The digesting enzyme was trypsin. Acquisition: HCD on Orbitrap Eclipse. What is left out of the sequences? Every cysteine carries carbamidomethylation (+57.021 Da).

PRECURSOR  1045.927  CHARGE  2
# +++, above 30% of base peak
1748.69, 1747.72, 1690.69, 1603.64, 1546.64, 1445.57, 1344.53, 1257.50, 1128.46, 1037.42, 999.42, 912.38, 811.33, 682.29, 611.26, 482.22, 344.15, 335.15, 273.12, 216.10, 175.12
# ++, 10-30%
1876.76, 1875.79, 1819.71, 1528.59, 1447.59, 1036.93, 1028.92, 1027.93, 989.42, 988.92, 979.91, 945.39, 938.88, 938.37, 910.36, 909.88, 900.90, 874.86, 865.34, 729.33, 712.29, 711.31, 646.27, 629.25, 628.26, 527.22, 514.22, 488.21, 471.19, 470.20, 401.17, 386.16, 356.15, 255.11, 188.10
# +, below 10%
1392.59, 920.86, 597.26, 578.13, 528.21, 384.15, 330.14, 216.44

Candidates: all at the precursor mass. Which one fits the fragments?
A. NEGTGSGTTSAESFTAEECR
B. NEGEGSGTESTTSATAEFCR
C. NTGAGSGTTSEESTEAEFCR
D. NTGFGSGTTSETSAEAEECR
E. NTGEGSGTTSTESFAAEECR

NTGAGSGTTSEESTEAEFCR, labeled C.

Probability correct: 99%
Fragment matches:
  175.12 y1
  188.10 a2
  216.10 b2
  255.11 b3-H2O
  273.12 b3
  335.15 y2
  344.15 b4
  384.15 b5-NH3
  401.17 b5
  470.20 b6-H2O
  471.19 b6-NH3
  482.22 y3
  488.21 b6
  527.22 b7-H2O
  528.21 b7-NH3
  611.26 y4
  628.26 b8-H2O
  629.25 y10^2
  646.27 b8
  682.29 y5
  729.33 b9-H2O
  811.33 y6
  865.34 y16-H2O^2
  909.88 y17^2
  912.38 y7
  938.37 y18^2
  945.39 b11-H2O
  979.91 y19-H2O^2
  988.92 y19^2
  989.42 y19^2 M+1
  999.42 y8
  1036.93 parent-H2O^2
  1037.42 parent-NH3^2
  1128.46 y9
  1257.50 y10
  1344.53 y11
  1445.57 y12
  1528.59 y13-H2O
  1546.64 y13
  1603.64 y14
  1690.69 y15
  1747.72 y16
  1875.79 y18